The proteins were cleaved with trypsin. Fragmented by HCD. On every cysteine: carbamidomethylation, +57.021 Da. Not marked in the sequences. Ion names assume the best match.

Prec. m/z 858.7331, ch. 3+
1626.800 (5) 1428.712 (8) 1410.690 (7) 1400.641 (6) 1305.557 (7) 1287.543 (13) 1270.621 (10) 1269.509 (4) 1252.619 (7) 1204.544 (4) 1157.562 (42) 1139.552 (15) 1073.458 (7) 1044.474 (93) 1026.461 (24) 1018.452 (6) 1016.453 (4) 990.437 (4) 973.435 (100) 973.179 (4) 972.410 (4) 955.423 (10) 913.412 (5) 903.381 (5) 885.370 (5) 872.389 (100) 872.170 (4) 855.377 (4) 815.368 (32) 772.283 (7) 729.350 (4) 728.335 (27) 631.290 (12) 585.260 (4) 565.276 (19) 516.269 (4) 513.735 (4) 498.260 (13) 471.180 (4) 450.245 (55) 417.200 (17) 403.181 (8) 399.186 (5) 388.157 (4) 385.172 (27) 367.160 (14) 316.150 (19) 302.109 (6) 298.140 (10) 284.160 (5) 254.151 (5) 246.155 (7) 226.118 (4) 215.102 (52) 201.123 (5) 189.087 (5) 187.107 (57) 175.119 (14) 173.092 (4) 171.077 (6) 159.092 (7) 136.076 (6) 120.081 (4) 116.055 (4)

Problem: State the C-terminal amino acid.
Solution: Arginine (R)

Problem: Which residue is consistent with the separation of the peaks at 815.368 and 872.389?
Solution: The spacing comes out at 57.021. That corresponds to glycine (G), residue mass 57.021.

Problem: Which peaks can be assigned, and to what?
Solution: 175.119 is y1+ +R, 246.155 is y2+ +A, 450.245 is y4+ +GF, 565.276 is y5+ +D, 728.335 is y6+ +Y, 815.368 is y7+ +S, 872.389 is y8+ +G, 973.435 is y9+ +T, 1044.474 is y10+ +A, 1157.562 is y11+ +L, 1428.712 is y14+ +GTL, 215.102 is b2+ +DV, 316.150 is b3+ +T, 403.181 is b4+ +S, 516.269 is b5+ +L, 631.290 is b6+ +D, 399.186 is y7-H2O++, 955.423 is y9-H2O+, 1026.461 is y10-H2O+, 513.735 is y10-H2O++, 1139.552 is y11-H2O+, 1252.619 is y12-H2O+, 1410.690 is y14-H2O+, 298.140 is b3-H2O+, 385.172 is b4-H2O+, 498.260 is b5-H2O+, 913.412 is b8-H2O+, 1287.543 is b12-NH3+, 1400.641 is b13-NH3+, 187.107 is a2+, 171.077 is TS-H2O internal, 173.092 is AT internal, 189.087 is TS internal, 201.123 is VT internal, 417.200 is TSLD internal, 120.081 is immonium F, 136.076 is immonium Y, 159.092 is immonium W

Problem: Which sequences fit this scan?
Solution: DVTSLDWNTNGTLLATGSYDGFAR
Posterior probability: 90%

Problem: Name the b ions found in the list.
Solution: b2, b3, b4, b5 and b6.

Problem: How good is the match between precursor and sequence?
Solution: The m/z should be 858.7417 in theory, so the error is -10.1 ppm.

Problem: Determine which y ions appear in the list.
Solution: y1, y2, y4, y5, y6, y7, y8, y9, y10, y11 and y14.